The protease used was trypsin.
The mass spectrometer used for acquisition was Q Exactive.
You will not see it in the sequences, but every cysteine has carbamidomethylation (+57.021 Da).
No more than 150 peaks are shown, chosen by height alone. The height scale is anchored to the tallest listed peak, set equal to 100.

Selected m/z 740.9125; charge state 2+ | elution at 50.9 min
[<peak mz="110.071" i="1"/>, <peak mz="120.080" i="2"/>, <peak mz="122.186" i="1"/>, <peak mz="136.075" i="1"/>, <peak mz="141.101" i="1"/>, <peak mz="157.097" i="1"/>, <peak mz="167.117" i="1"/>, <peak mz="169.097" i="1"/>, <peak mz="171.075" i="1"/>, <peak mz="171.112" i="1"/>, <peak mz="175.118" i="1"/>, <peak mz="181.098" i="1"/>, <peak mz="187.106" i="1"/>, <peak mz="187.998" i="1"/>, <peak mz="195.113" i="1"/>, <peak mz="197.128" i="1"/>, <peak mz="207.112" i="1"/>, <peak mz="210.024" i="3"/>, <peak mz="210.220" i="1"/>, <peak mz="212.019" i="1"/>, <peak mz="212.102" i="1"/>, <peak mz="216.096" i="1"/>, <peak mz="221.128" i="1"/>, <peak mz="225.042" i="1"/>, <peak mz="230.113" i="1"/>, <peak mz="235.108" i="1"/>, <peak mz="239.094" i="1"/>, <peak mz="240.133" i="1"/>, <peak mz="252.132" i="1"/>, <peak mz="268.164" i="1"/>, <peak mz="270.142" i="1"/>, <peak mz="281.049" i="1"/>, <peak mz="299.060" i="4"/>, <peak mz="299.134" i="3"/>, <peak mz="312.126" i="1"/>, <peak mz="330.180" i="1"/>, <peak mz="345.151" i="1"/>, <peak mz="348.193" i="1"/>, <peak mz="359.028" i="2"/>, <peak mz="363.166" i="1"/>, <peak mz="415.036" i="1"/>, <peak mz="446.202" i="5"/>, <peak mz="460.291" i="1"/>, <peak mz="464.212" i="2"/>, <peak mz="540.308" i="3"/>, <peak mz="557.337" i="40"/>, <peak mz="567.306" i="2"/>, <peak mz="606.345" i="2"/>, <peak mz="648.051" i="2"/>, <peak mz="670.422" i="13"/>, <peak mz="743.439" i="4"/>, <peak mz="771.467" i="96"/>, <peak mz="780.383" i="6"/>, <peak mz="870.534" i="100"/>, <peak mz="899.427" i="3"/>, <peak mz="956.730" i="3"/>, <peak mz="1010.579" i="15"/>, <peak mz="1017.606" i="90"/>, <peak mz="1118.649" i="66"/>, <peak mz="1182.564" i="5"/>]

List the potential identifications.
FSQTFVTIPATLR (near certain, 99%)

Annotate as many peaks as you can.
870.53 y8
771.47 y7
1017.61 y9
1118.65 y10
557.34 y5
670.42 y6
446.20 b4-H2O
540.31 y5-NH3
464.21 b4
120.08 F immonium
175.12 y1
345.15 b3-H2O
363.17 b3
216.10 internal SQ
207.11 a2
212.10 internal QT-H2O
235.11 b2
252.13 internal PAT-H2O
270.14 internal PAT
230.11 internal QT
169.10 internal PA
141.10 internal PA-CO